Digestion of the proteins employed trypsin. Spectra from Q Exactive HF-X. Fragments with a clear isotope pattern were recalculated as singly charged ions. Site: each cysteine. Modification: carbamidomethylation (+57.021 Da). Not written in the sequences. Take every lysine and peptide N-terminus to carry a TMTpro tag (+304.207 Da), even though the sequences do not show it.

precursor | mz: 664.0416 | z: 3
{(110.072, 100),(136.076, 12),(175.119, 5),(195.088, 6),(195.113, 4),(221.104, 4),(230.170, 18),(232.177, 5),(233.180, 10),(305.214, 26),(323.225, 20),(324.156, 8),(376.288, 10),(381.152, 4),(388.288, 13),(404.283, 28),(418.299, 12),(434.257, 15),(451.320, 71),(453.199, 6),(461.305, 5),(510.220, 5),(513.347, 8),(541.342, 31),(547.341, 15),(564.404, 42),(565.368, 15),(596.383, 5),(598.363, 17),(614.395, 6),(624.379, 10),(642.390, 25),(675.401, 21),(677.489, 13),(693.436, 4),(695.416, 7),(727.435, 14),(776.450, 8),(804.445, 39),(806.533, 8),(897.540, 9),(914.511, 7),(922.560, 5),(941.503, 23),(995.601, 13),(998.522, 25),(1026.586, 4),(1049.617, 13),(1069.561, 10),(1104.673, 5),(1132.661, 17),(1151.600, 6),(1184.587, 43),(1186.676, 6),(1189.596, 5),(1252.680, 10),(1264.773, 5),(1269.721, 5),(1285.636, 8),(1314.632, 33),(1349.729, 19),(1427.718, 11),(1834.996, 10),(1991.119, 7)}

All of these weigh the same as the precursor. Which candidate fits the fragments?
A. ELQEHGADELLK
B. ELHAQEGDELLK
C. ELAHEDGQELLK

A, ELQEHGADELLK. b and y ions matched in the spectrum: 14 for A, 8 for B and 7 for C.

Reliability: 0.99
Peak assignments: 110.072 (Imm-H); 195.088 (internal HG); 305.214 (intact tag); 381.152 (internal HGAD); 434.257 (b1); 451.320 (y1); 547.341 (b2); 564.404 (y2); 675.401 (b3); 677.489 (y3); 776.450 (a4); 804.445 (b4); 806.533 (y4); 941.503 (b5); 998.522 (b6); 1049.617 (y7); 1069.561 (b7); 1184.587 (b8); 1186.676 (y8)